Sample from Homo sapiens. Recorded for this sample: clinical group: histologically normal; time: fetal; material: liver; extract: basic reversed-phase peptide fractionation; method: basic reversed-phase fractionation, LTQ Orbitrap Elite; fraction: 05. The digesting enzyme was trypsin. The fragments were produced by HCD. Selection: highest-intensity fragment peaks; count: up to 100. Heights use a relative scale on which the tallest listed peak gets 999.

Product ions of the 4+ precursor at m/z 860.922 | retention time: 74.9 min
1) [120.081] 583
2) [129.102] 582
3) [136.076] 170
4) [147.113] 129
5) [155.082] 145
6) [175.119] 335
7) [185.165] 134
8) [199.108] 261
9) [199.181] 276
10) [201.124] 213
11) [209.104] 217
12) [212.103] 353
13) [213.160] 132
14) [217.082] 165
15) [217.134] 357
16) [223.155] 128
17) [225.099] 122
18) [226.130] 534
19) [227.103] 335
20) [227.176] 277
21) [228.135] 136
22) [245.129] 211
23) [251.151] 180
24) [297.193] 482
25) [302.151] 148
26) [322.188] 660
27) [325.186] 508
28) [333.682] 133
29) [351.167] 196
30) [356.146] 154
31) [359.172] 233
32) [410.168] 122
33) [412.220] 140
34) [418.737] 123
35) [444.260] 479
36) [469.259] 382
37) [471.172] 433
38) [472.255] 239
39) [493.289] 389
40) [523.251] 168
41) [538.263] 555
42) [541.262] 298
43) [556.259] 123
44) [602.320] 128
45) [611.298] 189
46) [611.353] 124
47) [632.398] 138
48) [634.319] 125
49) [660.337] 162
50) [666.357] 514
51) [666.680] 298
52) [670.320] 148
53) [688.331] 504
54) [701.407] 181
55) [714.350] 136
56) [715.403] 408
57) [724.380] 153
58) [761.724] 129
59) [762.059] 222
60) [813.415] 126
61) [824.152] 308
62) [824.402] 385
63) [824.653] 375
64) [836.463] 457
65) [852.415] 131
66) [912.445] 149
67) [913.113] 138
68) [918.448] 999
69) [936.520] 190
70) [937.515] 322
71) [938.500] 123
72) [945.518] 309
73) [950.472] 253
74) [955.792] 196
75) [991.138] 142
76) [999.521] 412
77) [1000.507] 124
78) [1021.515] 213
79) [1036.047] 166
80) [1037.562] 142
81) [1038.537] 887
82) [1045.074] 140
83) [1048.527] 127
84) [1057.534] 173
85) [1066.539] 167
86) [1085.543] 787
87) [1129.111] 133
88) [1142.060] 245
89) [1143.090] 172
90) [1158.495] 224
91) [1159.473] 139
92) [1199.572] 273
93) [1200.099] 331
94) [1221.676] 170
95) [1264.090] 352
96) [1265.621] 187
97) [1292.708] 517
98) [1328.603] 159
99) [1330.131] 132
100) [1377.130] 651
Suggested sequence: FPGGLSEPEEDIGDTAVREVFEETGIKSEFR
Chance of being right: 99%
Chemical formula: C151H230N38O54
Explained intensity: 47%
Bond coverage: 16 of 30
Source protein: Nucleoside diphosphate-linked moiety X motif 6 (NUDT6, P53370)
Position in protein: 173-203
Organism: Homo sapiens
Observed mass: 3439.659 Da
Peak identities: 120.08 (Imm-F), 175.12 (y1), 212.10 (internal-PGG), 217.13 (a2), 228.14 (internal-GGL), 245.13 (b2), 302.15 (b3), 322.19 (y2), 325.19 (internal-PGGL), 333.68 (y5(2+)), 356.15 (internal-EPE), 359.17 (b4), 412.22 (internal-PGGLS), 418.74 (y7(2+)), 444.26 (a5), 469.26 (y8(2+)), 471.17 (internal-PEED), 472.26 (b5), 538.26 (y4), 541.26 (internal-PGGLSE), 660.34 (a7), 666.36 (y5), 666.68 (y17(3+)), 670.32 (b7-H2O), 688.33 (b7), 761.72 (y20(3+)), 762.06 (y20(3+) M+1), 824.15 (y30(4+)), 824.40 (y30(4+) M+1), 824.65 (y30(4+) M+2), 836.46 (y7), 918.45 (y24(3+)), 937.52 (y8), 999.52 (y17(2+)), 1085.54 (y19(2+)), 1158.50 (b11), 1328.60 (b13)